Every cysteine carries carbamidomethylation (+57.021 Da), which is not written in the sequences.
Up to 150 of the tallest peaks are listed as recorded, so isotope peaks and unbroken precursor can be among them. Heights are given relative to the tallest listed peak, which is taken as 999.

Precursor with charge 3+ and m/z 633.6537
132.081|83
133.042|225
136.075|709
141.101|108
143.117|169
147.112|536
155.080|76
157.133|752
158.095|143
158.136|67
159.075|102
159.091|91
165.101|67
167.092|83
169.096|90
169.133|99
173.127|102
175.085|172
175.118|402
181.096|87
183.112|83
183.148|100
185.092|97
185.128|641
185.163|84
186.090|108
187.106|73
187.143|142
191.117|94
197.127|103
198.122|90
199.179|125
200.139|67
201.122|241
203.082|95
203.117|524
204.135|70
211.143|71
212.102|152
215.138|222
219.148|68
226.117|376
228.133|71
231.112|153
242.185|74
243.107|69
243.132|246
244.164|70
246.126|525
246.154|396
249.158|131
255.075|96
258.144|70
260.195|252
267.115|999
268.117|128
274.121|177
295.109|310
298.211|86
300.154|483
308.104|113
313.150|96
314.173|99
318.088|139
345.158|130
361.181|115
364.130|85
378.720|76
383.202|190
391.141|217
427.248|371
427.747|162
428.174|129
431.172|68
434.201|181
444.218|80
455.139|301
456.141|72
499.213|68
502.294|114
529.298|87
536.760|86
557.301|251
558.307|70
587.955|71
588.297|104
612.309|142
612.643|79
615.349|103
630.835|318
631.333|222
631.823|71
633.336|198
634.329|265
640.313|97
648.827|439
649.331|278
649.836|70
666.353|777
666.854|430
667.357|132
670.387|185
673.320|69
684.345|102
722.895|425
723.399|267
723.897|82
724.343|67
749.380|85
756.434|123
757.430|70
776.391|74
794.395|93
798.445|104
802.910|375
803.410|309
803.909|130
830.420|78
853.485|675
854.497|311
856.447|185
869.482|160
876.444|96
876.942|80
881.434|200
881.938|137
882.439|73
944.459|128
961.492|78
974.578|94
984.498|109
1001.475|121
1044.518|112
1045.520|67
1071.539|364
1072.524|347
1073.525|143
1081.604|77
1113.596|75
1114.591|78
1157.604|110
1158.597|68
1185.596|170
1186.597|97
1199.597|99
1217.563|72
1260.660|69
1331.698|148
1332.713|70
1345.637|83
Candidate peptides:
1. M[Oxidation]FCIAFTRPQENQIK (confidence 90%)
Modifications: oxidation on M1 | Molecular formula: C83H131N23O24S2 | Precursor error: +11.3 ppm | Bond coverage: 10 of 14 | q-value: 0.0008 | Protein's organism: Phaeodactylum tricornutum | Precursor neutral mass: 1897.939 Da | Residues the ladder does not order: T7-R8, P9-E11, N12-Q13
Peak annotations:
* 267.115 = a2
* 666.353 = y11^2
* 147.112 = y1
* 666.854 = y11^2 13C
* 722.895 = y12^2
* 802.910 = y13^2
* 630.835 = y10^2
* 295.109 = b2
* 803.410 = y13^2 13C
* 455.139 = b3
* 723.399 = y12^2 13C
* 260.195 = y2
* 557.301 = y9^2
* 133.042 = imm. C(cam)
* 631.333 = y10^2 13C
* 391.141 = b3-CH4SO
* 856.447 = y7
* 231.112 = b2-CH4SO
* 1331.698 = y11
* 612.309 = prec-CH4SO^3
* 667.357 = y11^2 13C2
* 345.158 = int CIA
* 803.909 = y13^2 13C2
* 268.117 = a2 13C
* 502.294 = y4
* 876.444 = y14^2
* 794.395 = y13-NH3^2
* 723.897 = y12^2 13C2
* 876.942 = y14^2 13C
* 612.643 = prec-CH4SO^3 13C
* 1114.591 = y9 13C
* 1113.596 = y9
* 242.185 = y2-H2O
* 456.141 = b3 13C
* 1332.713 = y11 13C
* 1260.660 = y10

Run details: Sampled organism(s): Phaeodactylum tricornutum. Recorded for this sample: material: cells. Digestion protease: trypsin. Data were collected on Q Exactive Plus.